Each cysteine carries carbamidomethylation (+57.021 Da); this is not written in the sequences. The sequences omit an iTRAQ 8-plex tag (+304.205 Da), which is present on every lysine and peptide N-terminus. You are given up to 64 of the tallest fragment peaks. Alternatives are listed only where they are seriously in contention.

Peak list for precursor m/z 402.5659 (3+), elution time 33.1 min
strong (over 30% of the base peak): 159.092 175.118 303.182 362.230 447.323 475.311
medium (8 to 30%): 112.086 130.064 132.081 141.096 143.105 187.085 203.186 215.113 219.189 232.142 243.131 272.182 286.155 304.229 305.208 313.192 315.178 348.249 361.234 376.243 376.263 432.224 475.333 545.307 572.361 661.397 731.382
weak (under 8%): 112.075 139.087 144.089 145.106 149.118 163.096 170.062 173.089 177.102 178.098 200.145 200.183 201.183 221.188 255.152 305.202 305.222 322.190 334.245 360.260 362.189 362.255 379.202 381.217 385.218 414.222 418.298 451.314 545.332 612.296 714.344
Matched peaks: 175.118: y1, 232.142: y2, 303.182: y3, 432.224: y4, 545.307: y5, 731.382: y6, 362.230: b1, 475.311: b2, 661.397: b3, 215.113: y2-NH3, 286.155: y3-NH3, 714.344: y6-NH3, 414.222: y7-NH3++, 334.245: a1, 447.323: a2, 243.131: int LE, 112.086: immonium R-NH3, 159.092: immonium W
Call: GIWLEAGR
Estimated confidence: 99%
Other contenders: nothing close
Molecular formula: C48[13C]7H88N15[15N]O14
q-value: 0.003
Observed mass: 1204.676 Da
Order not shown by the fragments: none

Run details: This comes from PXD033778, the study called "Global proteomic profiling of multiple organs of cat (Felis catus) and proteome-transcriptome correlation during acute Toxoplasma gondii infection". Species: Felis catus. Recorded for this sample: time: 7 days post-infection. enzyme=trypsin. The measurements were made on TripleTOF 5600.